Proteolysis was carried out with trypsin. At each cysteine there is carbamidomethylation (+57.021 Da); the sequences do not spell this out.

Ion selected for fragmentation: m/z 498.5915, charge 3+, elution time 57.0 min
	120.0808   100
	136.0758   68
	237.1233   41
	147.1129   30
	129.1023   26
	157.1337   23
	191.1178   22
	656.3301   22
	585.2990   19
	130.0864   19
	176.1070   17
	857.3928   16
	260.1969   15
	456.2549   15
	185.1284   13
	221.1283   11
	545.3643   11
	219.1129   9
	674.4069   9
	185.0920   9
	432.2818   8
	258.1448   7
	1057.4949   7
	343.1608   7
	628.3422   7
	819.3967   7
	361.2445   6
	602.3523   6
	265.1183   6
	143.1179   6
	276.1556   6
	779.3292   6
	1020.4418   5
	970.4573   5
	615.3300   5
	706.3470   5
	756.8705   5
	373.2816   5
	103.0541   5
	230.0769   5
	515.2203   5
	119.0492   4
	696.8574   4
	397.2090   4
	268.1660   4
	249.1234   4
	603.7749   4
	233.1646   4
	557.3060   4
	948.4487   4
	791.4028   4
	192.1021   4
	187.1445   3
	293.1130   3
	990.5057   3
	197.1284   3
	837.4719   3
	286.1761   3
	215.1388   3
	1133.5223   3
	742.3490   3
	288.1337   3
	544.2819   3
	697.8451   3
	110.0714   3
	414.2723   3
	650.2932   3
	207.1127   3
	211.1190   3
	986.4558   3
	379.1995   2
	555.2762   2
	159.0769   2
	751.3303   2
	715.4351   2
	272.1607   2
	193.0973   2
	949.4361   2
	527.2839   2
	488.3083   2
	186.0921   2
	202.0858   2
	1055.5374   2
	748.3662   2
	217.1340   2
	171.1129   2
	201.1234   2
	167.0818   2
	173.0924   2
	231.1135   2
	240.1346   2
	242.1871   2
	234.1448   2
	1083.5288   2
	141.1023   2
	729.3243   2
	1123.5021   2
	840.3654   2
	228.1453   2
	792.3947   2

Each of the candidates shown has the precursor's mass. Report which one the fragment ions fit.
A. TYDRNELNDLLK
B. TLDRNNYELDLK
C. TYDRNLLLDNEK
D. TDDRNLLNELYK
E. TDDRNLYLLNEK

A. Matched b and y ions stand at 12 for A, 5 for B, 6 for C, 2 for D and 3 for E.

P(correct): 0.99
Assignments: [(129.1023, "y1-H2O"), (130.0864, "y1-NH3"), (136.0758, "imm Y"), (147.1129, "y1"), (187.1445, "y3++"), (237.1233, "a2"), (242.1871, "y2-H2O"), (260.1969, "y2"), (265.1183, "b2"), (343.1608, "LND internal"), (373.2816, "y3"), (488.3083, "y4"), (515.2203, "DRNE internal"), (602.3523, "y5"), (615.3300, "y10++"), (650.2932, "b5"), (696.8574, "y11++"), (715.4351, "y6"), (779.3292, "b6")]